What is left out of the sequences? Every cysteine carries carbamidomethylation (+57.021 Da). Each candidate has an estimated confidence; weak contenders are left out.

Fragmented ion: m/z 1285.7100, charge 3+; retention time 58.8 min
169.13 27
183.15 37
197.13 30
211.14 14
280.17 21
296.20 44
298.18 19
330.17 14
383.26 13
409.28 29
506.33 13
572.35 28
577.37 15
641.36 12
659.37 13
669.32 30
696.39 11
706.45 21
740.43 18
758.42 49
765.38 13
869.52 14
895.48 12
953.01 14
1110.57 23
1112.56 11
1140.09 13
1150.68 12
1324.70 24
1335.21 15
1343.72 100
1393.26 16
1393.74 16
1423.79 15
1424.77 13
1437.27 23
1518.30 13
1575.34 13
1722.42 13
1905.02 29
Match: LSPIPVVLYSVPANTGLDLPVDAVVTLSQHPNIVGMK with an M+1 precursor, very likely
Mods: none
Chemical formula: C176H289N43O51S
Theoretical neutral mass: 3853.1063 Da
Share of listed intensity explained: 73%
Neutral mass: 3854.108 Da (M+1 peak)
Order not shown by the fragments: L1-P3, P5-V7, Y9-S10, P12-L19, P20-V24, T26-L27, S28-Q29, P31-K37
Fragment assignments:
ion	m/z
internal PV-28	169.13
internal PI-28	183.15
internal PV	197.13
internal PI	211.14
b3-18	280.17
internal PVV	296.20
b3	298.18
internal IPVV	409.28
internal PIPVV	506.33
internal PVVLY	572.35
internal PVVLYS	659.37
b7	706.45
y7	758.42
y8	895.48
y18^2	953.01
y10	1110.57
b11-18	1150.68
y12	1324.70
y26-17^2	1335.21
y26^2	1343.72
y27^2	1393.26
y13	1423.79
y29^2	1518.30
y33^2	1722.42
y18	1905.02

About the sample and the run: The specimen is from Homo sapiens. The experiment used HCD for fragmentation.